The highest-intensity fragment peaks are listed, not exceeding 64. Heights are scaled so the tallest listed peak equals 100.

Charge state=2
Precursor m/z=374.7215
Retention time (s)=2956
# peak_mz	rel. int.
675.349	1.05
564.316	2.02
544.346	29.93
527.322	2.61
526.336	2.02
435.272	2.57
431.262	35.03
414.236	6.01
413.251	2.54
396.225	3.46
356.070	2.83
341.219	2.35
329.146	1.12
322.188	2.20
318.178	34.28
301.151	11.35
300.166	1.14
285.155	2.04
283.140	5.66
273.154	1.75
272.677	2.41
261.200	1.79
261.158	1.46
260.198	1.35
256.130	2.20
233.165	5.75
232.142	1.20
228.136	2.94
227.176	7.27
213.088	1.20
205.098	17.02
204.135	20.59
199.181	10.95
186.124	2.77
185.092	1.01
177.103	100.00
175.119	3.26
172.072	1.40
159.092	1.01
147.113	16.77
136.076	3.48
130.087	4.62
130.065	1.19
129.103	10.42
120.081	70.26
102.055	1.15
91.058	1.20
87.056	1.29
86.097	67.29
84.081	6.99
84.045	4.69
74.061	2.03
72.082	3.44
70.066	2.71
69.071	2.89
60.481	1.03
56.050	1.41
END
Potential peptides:
1. GFILNGK, 99%
Backbone bonds with an ion: 5 of 6
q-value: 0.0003
Source protein: Glycosyl hydrolase, family 2 (PBR_0787, D8E0G2)
Protein positions: 277-283
Taxon: Segatella baroniae
Precursor neutral mass: 747.428 Da
What each peak is: 84.081 = Imm-K-NH3; 86.097 = Imm-L/I; 87.056 = Imm-N; 120.081 = Imm-F; 129.103 = y1-H2O; 130.087 = y1-NH3; 147.113 = y1; 172.072 = internal NG; 177.103 = a2; 186.124 = y2-H2O; 199.181 = internal IL-CO; 204.135 = y2; 205.098 = b2; 227.176 = internal IL; 228.136 = internal LN; 233.165 = internal FI-CO; 261.158 = internal FI; 272.677 = y5^2; 285.155 = internal LNG; 300.166 = y3-H2O; 301.151 = y3-NH3; 318.178 = b3; 341.219 = internal ILN; 413.251 = b4-H2O; 414.236 = y4-NH3; 431.262 = b4; 527.322 = y5-NH3; 544.346 = y5

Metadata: Sample organism: Segatella baroniae B14. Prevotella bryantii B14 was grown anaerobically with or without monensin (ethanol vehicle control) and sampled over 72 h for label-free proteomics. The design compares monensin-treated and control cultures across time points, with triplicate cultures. Conditions of this sample: strain: B14; material: cells; medium: M2-B. The peptides come from proteins digested with trypsin. The instrument in this experiment was Q Exactive HF; ions were fragmented by HCD.